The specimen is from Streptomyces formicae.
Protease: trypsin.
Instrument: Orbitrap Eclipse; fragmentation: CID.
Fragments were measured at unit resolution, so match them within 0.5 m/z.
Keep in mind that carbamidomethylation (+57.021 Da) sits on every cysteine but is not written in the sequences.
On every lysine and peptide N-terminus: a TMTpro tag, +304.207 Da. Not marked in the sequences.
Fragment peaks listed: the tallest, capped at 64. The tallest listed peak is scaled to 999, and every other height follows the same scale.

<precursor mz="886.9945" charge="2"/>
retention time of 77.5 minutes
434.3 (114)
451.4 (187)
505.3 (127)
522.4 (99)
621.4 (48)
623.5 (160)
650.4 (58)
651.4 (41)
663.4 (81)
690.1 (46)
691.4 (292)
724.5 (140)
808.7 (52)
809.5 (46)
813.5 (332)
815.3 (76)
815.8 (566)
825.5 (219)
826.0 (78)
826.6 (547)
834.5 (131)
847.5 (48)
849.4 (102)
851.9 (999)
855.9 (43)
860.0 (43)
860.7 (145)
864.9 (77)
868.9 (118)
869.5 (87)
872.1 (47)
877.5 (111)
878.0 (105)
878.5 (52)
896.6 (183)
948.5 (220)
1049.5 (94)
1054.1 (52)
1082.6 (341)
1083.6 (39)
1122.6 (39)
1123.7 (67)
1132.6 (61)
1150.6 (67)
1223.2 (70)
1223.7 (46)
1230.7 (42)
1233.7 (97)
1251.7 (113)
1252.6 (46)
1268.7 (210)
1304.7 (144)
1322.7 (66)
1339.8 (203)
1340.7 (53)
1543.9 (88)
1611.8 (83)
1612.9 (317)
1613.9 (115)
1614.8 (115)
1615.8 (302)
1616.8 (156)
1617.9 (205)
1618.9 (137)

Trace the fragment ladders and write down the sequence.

Precursor (2+) at m/z 886.9945: neutral mass 1771.974 Da.

In the y series, reading runs from the C-terminus and begins at water plus a proton (19.018):
y1 451.4: +432.4 = K(+304.21)
y2 522.4: +71.0 = A
y3 623.5: +101.1 = T
y4 724.5: +101.0 = T
y5 825.5: +101.0 = T
y6 896.6: +71.1 = A
y7 1082.6: +186.0 = W
y8 1268.7: +186.1 = W
y9 1339.8: +71.1 = A
From the last y ion to the intact peptide (MH+): 433.2 = E with the terminal +304.21

b-ion series, N-terminus onward, starting at 1.007 (a proton):
b1 434.3: +433.3 = E with the terminal +304.21
b2 505.3: +71.0 = A
b3 691.4: +186.1 = W
b4 877.5: +186.1 = W
b5 948.5: +71.0 = A
b6 1049.5: +101.0 = T
b7 1150.6: +101.1 = T
b8 1251.7: +101.1 = T
Delta (MH+ - H2O - last b): 503.3 = a gap consistent with A + K(+304.21)

Record: peptide EAWWATTTAK, matched; mass 1771.975 Da, calculated.

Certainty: 99%
Interpreted peaks: y1+ = 451.4, y2+ = 522.4, y3+ = 623.5, y4+ = 724.5, y5+ = 825.5, y6+ = 896.6, y7+ = 1082.6, y8+ = 1268.7, y9+ = 1339.8, b1+ = 434.3, b2+ = 505.3, b3+ = 691.4, b4+ = 877.5, b5+ = 948.5, b6+ = 1049.5, b7+ = 1150.6, b8+ = 1251.7, b7-H2O+ = 1132.6, b8-H2O+ = 1233.7, b9-H2O+ = 1304.7, a3+ = 663.4, a4+ = 849.4, a7+ = 1122.6, a8+ = 1223.7, parent-H2O++ = 878.0, y7+ isotope = 1083.6, b8+ isotope = 1252.6, y9+ isotope = 1340.7